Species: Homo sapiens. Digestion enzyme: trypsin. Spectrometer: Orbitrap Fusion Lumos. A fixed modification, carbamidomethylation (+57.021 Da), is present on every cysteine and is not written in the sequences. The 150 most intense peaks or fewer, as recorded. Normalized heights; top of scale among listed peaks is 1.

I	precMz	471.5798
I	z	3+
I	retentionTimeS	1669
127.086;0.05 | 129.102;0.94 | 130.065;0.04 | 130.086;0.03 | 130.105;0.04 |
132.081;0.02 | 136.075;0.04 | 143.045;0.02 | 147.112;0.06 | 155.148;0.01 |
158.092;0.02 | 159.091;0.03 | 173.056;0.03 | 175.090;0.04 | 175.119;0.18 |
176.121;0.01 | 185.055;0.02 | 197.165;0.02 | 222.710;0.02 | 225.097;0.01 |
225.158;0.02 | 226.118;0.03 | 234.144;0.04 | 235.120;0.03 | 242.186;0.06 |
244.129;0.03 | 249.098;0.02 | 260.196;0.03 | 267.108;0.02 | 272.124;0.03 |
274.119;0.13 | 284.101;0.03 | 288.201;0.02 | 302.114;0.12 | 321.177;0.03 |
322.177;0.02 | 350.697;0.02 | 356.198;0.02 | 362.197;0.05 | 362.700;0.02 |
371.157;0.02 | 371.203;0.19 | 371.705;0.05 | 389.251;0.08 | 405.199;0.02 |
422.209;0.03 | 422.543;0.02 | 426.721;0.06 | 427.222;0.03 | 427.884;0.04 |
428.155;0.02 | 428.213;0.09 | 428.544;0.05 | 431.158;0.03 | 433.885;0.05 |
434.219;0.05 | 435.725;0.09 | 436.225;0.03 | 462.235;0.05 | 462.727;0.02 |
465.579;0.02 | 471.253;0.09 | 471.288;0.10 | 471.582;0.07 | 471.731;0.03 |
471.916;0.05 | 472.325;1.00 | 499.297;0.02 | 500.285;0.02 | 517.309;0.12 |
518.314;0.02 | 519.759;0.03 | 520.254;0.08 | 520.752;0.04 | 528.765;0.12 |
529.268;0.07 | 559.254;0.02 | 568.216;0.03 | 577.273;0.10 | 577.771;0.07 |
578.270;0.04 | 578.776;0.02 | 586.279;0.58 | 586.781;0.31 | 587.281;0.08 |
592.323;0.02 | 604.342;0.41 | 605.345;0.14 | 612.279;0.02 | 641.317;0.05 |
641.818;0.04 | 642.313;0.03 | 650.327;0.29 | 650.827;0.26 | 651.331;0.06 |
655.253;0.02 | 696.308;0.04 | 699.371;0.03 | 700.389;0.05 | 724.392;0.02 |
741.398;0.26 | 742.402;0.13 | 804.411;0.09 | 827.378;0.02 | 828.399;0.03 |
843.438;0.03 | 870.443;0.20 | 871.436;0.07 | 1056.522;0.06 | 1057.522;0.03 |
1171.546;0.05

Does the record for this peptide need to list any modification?
Negative.

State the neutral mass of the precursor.
The calculation (m/z − 1.00728) × 3 returns 1411.718 Da.

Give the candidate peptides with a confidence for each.
LKDWEHSQTLR, almost certain

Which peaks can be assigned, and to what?
175.119,y1
288.201,y2
389.251,y3
517.309,y4
604.342,y5
741.398,y6
371.203,y6(2+)
870.443,y7
435.725,y7(2+)
1056.522,y8
528.765,y8(2+)
1171.546,y9
586.279,y9(2+)
650.327,y10(2+)
433.885,y10(3+)
242.186,b2
405.199,b6(2+)
158.092,y1-NH3
499.297,y4-H2O
500.285,y4-NH3
362.197,y6-H2O(2+)
426.721,y7-H2O(2+)
519.759,y8-H2O(2+)
520.254,y8-NH3(2+)
577.273,y9-H2O(2+)
641.317,y10-H2O(2+)
225.158,b2-NH3
465.579,prec-H2O(3+)
471.582,prec(3+)
225.097,HS internal
244.129,KD internal
249.098,EH-H2O internal
267.108,EH internal
274.119,DW-CO internal
302.114,DW internal
431.158,DWE internal
559.254,KDWE internal
568.216,DWEH internal
159.091,imm(W)
176.121,y1+i
362.700,y6-H2O(2+)+i
371.705,y6(2+)+i
427.222,y7-H2O(2+)+i
434.219,y10(3+)+i
436.225,y7(2+)+i
471.916,prec(3+)+i
518.314,y4+i
520.752,y8-NH3(2+)+i
529.268,y8(2+)+i
577.771,y9-H2O(2+)+i
578.270,y9-H2O(2+)+2i
578.776,y9-H2O(2+)+3i
586.781,y9(2+)+i
587.281,y9(2+)+2i
605.345,y5+i
641.818,y10-H2O(2+)+i
650.827,y10(2+)+i
651.331,y10(2+)+2i
742.402,y6+i
1057.522,y8+i